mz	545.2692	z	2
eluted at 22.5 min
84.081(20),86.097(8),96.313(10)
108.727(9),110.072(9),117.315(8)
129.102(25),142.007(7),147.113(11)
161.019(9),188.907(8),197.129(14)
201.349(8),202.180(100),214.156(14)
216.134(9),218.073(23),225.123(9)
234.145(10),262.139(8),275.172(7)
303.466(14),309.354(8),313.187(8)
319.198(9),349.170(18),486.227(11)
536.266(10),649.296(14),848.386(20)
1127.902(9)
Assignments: y2 (262.139) | y3 (349.170) | y4 (486.227) | y5 (649.296) | y7 (848.386) | b3 (313.187) | b2-NH3 (225.123) | a2 (214.156) | precursor-H2O++ (536.266) | Imm-K-NH3 (84.081) | Imm-L/I (86.097) | Imm-H (110.072)
Best candidate: QLAQYHSKD 99%
Modifications: none
Elemental formula: C47H72N14O16
Theoretical neutral mass: 1088.5251 Da
Matched intensity: 33%
Backbone bonds with an ion: 6 of 8
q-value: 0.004
Measured neutral mass: 1088.524 Da
Cleavage: one end was not made by the enzyme

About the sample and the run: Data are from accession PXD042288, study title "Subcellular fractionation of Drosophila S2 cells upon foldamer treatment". Organism: Drosophila melanogaster. The sample: material: cultured cells; medium: Schneider's Drosophila medium; time: 48 h. Protease used: trypsin. Fragmentation was carried out by HCD, with Q Exactive HF as the instrument.